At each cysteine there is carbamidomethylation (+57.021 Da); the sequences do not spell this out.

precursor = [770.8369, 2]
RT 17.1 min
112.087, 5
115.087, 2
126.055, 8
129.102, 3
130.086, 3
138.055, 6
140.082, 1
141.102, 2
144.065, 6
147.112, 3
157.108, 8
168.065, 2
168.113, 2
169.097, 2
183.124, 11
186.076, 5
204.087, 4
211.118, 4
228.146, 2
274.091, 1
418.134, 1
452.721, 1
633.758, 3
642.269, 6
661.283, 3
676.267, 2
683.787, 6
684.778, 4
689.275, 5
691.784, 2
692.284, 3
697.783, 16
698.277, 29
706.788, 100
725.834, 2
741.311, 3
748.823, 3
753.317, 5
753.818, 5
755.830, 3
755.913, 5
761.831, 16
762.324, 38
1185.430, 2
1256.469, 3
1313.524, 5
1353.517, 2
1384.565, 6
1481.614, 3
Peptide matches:
  RASTSSCVYSSGEK plus a sodium ion in place of a proton (+21.982 Da), site not determined, 0.40
Neutral mass: 1539.659 Da
Ions assigned: [(112.09, "R-NH3 immonium"), (129.10, "y1-H2O"), (130.09, "y1-NH3"), (147.11, "y1"), (211.12, "b2-NH3"), (228.15, "b2"), (689.28, "b13-NH3++"), (692.28, "y6"), (697.78, "b13++"), (761.83, "parent-H2O++"), (762.32, "parent-NH3++"), (1313.52, "y12"), (1384.57, "y13")]

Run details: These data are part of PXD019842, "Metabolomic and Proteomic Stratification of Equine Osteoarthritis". The sample derives from Equus caballus. Conditions of this sample: material: synovial fluid; extract: ProteoMiner depleted. Digestion of the proteins employed trypsin. The mass spectrometer was Q Exactive.